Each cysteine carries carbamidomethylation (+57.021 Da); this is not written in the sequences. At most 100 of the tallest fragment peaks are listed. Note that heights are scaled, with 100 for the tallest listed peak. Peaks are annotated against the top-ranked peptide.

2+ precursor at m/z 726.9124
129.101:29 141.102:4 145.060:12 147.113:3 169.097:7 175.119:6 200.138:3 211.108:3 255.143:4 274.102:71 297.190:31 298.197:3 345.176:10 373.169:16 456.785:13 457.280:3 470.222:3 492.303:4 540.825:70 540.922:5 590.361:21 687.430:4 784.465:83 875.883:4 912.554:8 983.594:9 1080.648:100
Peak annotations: 141.102 -> int(PA-CO), 145.060 -> b2, 169.097 -> int(PA), 175.119 -> y1, 200.138 -> int(AK), 274.102 -> b3, 297.190 -> int(PAK), 345.176 -> a4, 373.169 -> b4, 456.785 -> y8++, 470.222 -> b5, 492.303 -> y9++, 540.825 -> y10++, 590.361 -> y11++, 784.465 -> y7, 912.554 -> y8, 983.594 -> y9, 1080.648 -> y10
Top candidate: SGEVPAKPSLQAIR
Match confidence: 99%
PTMs: none
Elemental formula: C63H109N19O20
Theoretical neutral mass: 1451.8096 Da
Bonds covered: 7 of 13
Protein match: Hepatocyte growth factor-regulated tyrosine kinase substrate (hgrs-1, Q17796)
Residues whose order the peaks leave open: S1-G2, P8-I13

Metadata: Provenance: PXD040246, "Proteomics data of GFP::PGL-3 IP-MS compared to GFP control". Biological source: Caenorhabditis elegans. Conditions of this sample: material: embryos; treatment: heat stress (26 °C); extract: GFP-Trap immunoprecipitation. Protease used: trypsin. Instrument = Orbitrap Exploris 480; fragmentation = HCD.